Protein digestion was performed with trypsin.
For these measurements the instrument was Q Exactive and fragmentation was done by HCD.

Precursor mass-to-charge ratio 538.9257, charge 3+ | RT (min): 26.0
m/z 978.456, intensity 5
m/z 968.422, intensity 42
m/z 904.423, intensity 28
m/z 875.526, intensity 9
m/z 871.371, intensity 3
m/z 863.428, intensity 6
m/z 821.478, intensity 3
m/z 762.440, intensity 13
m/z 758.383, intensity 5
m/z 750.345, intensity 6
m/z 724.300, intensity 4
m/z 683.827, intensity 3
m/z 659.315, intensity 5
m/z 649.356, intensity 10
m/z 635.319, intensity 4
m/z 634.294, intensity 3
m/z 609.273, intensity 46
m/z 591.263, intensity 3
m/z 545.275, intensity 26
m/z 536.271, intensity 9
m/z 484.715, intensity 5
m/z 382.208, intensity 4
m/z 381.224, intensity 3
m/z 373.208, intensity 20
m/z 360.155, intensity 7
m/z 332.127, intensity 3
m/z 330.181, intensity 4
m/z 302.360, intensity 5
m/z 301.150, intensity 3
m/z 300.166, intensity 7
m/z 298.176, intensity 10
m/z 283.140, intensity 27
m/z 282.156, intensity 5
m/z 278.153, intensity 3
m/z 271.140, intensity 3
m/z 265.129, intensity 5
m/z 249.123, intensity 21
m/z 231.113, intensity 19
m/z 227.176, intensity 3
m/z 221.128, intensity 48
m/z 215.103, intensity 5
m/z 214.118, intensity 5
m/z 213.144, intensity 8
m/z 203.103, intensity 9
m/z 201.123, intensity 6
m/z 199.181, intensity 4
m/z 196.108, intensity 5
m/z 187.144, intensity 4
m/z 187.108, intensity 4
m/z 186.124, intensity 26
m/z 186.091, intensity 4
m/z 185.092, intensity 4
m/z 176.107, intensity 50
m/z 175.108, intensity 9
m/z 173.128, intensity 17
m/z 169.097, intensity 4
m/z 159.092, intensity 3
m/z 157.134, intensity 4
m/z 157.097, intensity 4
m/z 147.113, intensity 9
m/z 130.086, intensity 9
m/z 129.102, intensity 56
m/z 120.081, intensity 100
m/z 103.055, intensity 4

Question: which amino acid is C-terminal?
K = lysine.

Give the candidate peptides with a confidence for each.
{"FTVNGKPFDPSM[Oxidation]MK": "fairly confident, 90%", "FTVNGKPFDPSMM[Oxidation]K": "doubtful, 5%"}

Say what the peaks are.
120.081 imm(F), 129.102 y1-H2O, 130.086 y1-NH3, 147.113 y1, 157.097 internal-PS-CO, 173.128 internal-TV-CO, 185.092 internal-PS, 186.124 internal-GK, 201.123 internal-TV, 214.118 internal-VN, 221.128 a2, 231.113 b2-H2O, 249.123 b2, 271.140 internal-VNG, 278.153 y2, 300.166 internal-NGK, 330.181 b3-H2O, 332.127 internal-PSM[Oxidation], 360.155 internal-PFD, 484.715 y8²⁺, 545.275 y5-CH4SO, 591.263 y5-H2O, 609.273 y5, 634.294 y11²⁺, 683.827 y12²⁺, 724.300 y6, 871.371 y7, 904.423 y8-CH4SO, 968.422 y8
Further peaks fit a co-eluting peptide: TTIIIYPEK, 2+, precursor 539.31. Ions: 203.103 b2, 373.208 y3, 536.271 y4, 649.356 y5, 762.440 y6, 875.526 y7